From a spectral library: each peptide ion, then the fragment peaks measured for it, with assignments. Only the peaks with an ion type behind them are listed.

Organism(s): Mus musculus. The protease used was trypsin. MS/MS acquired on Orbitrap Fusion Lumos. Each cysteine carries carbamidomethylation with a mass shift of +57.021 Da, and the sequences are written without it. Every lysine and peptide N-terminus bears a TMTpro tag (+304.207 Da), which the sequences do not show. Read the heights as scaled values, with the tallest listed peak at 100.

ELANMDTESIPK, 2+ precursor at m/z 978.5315
- 305.216	17 [cleaved tag]
- 434.258	42 [b1]
- 451.320	46 [y1]
- 547.344	17 [b2]
- 548.376	100 [y2]
- 618.387	18 [b3]
- 732.425	25 [b4]
- 1079.547	16 [b7]
- 1208.603	16 [b8]
- 1277.596	17 [b9-H2O]
- 1390.717	10 [b10-H2O]
Estimated confidence: 90%